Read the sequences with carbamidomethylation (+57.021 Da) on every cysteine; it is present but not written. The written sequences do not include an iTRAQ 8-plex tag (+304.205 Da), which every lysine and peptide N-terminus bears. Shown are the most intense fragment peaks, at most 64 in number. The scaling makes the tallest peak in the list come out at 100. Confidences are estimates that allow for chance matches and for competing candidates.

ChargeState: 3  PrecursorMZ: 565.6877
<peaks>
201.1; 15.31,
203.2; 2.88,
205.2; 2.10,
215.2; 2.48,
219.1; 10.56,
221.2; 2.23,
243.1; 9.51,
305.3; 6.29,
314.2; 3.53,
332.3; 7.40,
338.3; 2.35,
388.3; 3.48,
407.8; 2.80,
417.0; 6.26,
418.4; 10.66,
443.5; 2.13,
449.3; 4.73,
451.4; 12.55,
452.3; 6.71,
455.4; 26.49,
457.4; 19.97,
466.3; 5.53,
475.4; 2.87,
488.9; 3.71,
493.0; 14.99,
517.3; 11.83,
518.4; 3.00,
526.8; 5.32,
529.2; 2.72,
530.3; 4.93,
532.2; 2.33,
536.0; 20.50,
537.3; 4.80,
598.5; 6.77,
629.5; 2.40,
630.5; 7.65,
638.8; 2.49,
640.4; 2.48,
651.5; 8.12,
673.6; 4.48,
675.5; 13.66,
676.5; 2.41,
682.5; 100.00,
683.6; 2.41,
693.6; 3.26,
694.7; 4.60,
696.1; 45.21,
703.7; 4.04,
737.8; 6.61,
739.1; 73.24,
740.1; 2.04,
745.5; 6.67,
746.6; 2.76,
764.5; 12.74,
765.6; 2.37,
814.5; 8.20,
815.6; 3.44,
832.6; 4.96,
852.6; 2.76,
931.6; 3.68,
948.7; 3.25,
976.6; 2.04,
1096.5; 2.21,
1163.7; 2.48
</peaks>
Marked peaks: 201.1 (y2-H2O) | 219.1 (y2) | 314.2 (y3-H2O) | 332.3 (y3) | 418.4 (b1) | 457.4 (b6-H2O++) | 466.3 (b6++) | 517.3 (b2) | 518.4 (b2 iso1) | 630.5 (b3) | 682.5 (b7++) | 739.1 (b8++) | 745.5 (b4) | 764.5 (y4) | 765.6 (y4 iso1) | 814.5 (b5-H2O) | 815.6 (b5-H2O iso1) | 832.6 (b5) | 931.6 (b6)
Candidates, best first:
- IVLDSVKLEA (0.99)
PTMs: only the fixed ones; Formula: C63[13C]14H135N17[15N]2O22; Precursor error: -1.6 ppm; Explained intensity: 52%; Order not fixed by the main ion series: E9-A10

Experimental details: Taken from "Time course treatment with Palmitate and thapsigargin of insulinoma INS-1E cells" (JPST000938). Sampled organism(s): Rattus rattus. Digest: trypsin. Mass spectrometer LTQ Orbitrap Velos, fragmentation CID. MS2 resolution: low (0.5 m/z tolerance).